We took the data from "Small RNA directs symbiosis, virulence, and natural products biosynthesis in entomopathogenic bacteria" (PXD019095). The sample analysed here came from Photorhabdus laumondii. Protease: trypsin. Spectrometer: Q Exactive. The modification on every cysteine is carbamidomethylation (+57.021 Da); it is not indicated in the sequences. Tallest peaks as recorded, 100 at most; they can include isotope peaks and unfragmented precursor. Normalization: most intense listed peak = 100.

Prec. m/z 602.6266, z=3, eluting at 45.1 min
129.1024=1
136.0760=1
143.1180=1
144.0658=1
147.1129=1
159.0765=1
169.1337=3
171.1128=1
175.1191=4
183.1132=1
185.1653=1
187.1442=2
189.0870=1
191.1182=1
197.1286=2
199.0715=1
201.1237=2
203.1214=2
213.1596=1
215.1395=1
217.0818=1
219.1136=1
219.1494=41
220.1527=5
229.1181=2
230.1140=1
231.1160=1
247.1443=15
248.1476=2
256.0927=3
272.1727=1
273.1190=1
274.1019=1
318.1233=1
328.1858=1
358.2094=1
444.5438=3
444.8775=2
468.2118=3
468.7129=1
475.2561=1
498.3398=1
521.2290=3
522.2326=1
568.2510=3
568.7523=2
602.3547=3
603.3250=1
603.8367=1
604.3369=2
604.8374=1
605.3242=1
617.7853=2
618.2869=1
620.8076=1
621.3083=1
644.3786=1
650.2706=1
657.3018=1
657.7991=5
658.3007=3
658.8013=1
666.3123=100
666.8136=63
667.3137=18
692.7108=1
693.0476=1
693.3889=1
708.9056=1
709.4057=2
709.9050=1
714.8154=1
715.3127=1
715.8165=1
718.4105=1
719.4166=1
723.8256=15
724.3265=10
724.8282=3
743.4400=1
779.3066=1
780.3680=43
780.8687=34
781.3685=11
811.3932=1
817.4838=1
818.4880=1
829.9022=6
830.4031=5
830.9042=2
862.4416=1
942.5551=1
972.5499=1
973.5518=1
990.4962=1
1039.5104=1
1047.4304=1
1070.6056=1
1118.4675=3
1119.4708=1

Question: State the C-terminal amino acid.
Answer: Arginine, written R.

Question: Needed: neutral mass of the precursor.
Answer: By the relation M = (m/z − 1.00728) × 3, M is 1804.858 Da.

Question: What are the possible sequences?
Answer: {"FVIDPVAEREEWCR": "very strong, 99%"}

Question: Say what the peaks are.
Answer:
ion	m/z
y1	175.1191
y3	521.2290
y4	650.2706
y6^2	468.2118
y8^2	568.2510
y9^2	617.7853
y10^2	666.3123
y11^2	723.8256
y12^2	780.3680
y13^2	829.9022
b2	247.1443
b4	475.2561
y2-NH3	318.1233
y7-NH3	1047.4304
y8-NH3	1118.4675
y10-H2O^2	657.3018
y10-NH3^2	657.7991
y11-H2O^2	714.8154
y11-NH3^2	715.3127
a2	219.1494
int. VA-CO	143.1180
int. PV-CO	169.1337
int. VA	171.1128
int. VI-CO	185.1653
int. PV	197.1286
int. ID-CO	201.1237
int. VI	213.1596
int. ID	229.1181
int. VID	328.1858
a2 isotope	220.1527
b2 isotope	248.1476
y6^2 isotope	468.7129
y3 isotope	522.2326
y8^2 isotope	568.7523
y9^2 isotope	618.2869
y10-NH3^2 isotope	658.3007
y10-NH3^2 2nd isotope	658.8013
y10^2 isotope	666.8136
y10^2 2nd isotope	667.3137
y11-NH3^2 isotope	715.8165
y11^2 isotope	724.3265
y11^2 2nd isotope	724.8282
y12^2 isotope	780.8687
y12^2 2nd isotope	781.3685
y13^2 isotope	830.4031
y13^2 2nd isotope	830.9042
y8-NH3 isotope	1119.4708

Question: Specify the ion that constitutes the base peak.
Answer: The identity of the m/z 666.3123 peak is y10^2: the last 10 residues (PVAEREEWCR), charge 2+.

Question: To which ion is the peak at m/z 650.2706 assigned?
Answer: The peak at m/z 650.2706 is y4: the last 4 residues (EWCR), charge 1+.